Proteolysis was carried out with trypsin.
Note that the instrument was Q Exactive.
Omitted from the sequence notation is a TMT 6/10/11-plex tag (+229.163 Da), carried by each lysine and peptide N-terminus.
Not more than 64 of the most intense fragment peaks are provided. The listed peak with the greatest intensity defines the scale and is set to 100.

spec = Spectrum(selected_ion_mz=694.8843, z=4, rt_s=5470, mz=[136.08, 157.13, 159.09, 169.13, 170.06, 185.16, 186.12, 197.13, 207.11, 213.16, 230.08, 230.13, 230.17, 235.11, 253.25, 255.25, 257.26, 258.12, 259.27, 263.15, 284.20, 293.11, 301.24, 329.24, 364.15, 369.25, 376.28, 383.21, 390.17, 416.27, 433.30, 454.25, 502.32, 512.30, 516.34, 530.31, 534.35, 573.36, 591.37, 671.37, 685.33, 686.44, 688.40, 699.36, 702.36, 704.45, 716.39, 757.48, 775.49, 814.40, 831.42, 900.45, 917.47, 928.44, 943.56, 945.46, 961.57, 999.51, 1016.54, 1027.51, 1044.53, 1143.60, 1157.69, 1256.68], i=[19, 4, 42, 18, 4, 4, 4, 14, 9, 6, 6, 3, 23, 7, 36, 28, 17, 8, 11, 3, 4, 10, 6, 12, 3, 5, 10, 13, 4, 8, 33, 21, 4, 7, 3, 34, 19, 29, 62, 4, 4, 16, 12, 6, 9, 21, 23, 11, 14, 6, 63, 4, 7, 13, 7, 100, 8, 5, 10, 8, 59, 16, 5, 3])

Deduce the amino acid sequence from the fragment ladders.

Precursor at m/z 694.8843 and 4+, hence neutral mass 2775.508 Da.

y series from the C-terminal end, starting value H2O + H+ (19.018):
y1 376.28: +357.26 = K(+229.16)
y2 433.30: +57.02 = G
y3 534.35: +101.05 = T
y4 591.37: +57.02 = G
y5 704.45: +113.08 = L/I
y6 775.49: +71.04 = A
y7 961.57: +186.08 = W
y9 1157.69: +196.12 = a gap, perhaps P + V
From the end of the y ladder to the whole peptide (MH+): 1618.83 = a stretch that the mass alone does not identify

b fragments, read from the N-terminus, starting with one proton (1.007):
b1 329.24: +328.23 = V with the terminal +229.16
b2 416.27: +87.03 = S
b3 530.31: +114.04 = N
b4 716.39: +186.08 = W
b5 831.42: +115.03 = D
b6 945.46: +114.04 = N
b7 1044.53: +99.07 = V
b8 1143.60: +99.07 = V
b9 1256.68: +113.08 = L/I

The complement of y 1157.69 lies 363.15 from b 1256.68: a stretch that the mass alone does not identify

From these steps alone: VSNWDNVVL<363.15><196.12>WALGTGK. L stands for leucine or isoleucine, which have the same mass.

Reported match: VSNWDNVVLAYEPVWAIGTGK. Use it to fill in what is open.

- AYE: calculated 363.143, observed 363.15
- PV: calculated 196.121, observed 196.12
Calculated mass 2775.500 Da; observed 2775.508 Da.

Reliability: 99%
Labelled peaks:
mz,ion
136.08,Y immonium
159.09,W immonium
169.13,internal PV-28
185.16,internal VL-28
197.13,internal PV
207.11,internal AY-28
213.16,internal VL
230.08,internal DN
230.13,internal WA-28
230.17,cleaved tag
235.11,internal AY
258.12,internal WA
284.20,internal VLA
293.11,internal YE
301.24,a1
329.24,b1
364.15,internal AYE
376.28,y1
383.21,internal PVW
390.17,internal YEP
416.27,b2
433.30,y2
454.25,internal PVWA
502.32,a3
512.30,b3-18
516.34,y3-18
530.31,b3
534.35,y3
573.36,y4-18
591.37,y4
686.44,y5-18
688.40,a4
699.36,b4-17
704.45,y5
716.39,b4
757.48,y6-18
775.49,y6
814.40,b5-17
831.42,b5
917.47,a6
928.44,b6-17
943.56,y7-18
945.46,b6
961.57,y7
1016.54,a7
1027.51,b7-17
1044.53,b7
1143.60,b8
1157.69,y9
1256.68,b9